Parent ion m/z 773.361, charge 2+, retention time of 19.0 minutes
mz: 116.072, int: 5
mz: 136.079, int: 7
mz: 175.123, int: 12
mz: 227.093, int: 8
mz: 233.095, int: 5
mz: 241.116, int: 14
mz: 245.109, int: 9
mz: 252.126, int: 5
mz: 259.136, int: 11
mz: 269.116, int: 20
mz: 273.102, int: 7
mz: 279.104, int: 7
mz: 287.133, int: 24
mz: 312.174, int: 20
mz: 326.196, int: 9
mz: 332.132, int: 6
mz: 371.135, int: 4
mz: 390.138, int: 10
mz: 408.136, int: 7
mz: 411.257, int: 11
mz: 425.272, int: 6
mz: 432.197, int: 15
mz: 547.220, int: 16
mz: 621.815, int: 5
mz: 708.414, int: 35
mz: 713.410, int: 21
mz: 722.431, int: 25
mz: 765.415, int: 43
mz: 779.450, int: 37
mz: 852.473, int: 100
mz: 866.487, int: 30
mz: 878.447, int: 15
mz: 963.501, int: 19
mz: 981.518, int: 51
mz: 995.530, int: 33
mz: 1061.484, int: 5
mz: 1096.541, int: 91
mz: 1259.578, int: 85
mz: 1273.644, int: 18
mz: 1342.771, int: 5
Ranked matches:
#1 E(+14.02)E(+14.02)YDESGPSIVHR 0.90
Mods: methylation on E1 and methylation on E2
Molecular formula: C66H100N18O25
Intensity explained: 66%
Bonds covered: 9 of 12
Precursor neutral mass: 1544.707 Da
Order taken from the database: P8-I10
Explained peaks:
mz: 116.072, int: 5, assignment: a1
mz: 136.079, int: 7, assignment: n/a
mz: 175.123, int: 12, assignment: y1
mz: 227.093, int: 8, assignment: n/a
mz: 233.095, int: 5, assignment: n/a
mz: 241.116, int: 14, assignment: n/a
mz: 245.109, int: 9, assignment: n/a
mz: 252.126, int: 5, assignment: n/a
mz: 259.136, int: 11, assignment: a2
mz: 269.116, int: 20, assignment: b2-18
mz: 273.102, int: 7, assignment: n/a
mz: 279.104, int: 7, assignment: internal YD
mz: 287.133, int: 24, assignment: b2
mz: 312.174, int: 20, assignment: y2
mz: 326.196, int: 9, assignment: n/a
mz: 332.132, int: 6, assignment: n/a
mz: 371.135, int: 4, assignment: n/a
mz: 390.138, int: 10, assignment: n/a
mz: 408.136, int: 7, assignment: internal YDE
mz: 411.257, int: 11, assignment: y3
mz: 425.272, int: 6, assignment: n/a
mz: 432.197, int: 15, assignment: n/a
mz: 547.220, int: 16, assignment: b4-18
mz: 621.815, int: 5, assignment: y11-17(2+)
mz: 708.414, int: 35, assignment: y6
mz: 713.410, int: 21, assignment: n/a
mz: 722.431, int: 25, assignment: n/a
mz: 765.415, int: 43, assignment: y7
mz: 779.450, int: 37, assignment: n/a
mz: 852.473, int: 100, assignment: y8
mz: 866.487, int: 30, assignment: n/a
mz: 878.447, int: 15, assignment: n/a
mz: 963.501, int: 19, assignment: y9-18
mz: 981.518, int: 51, assignment: y9
mz: 995.530, int: 33, assignment: n/a
mz: 1061.484, int: 5, assignment: n/a
mz: 1096.541, int: 91, assignment: y10
mz: 1259.578, int: 85, assignment: y11
mz: 1273.644, int: 18, assignment: n/a
mz: 1342.771, int: 5, assignment: n/a

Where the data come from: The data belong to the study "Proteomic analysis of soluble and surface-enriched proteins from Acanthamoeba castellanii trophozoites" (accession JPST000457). Experimental condition: organism: Acanthamoeba castellanii; material: trophozoite cells; method: SDS-PAGE gel bands, nanoESI LC-MS/MS. Proteins were digested with trypsin.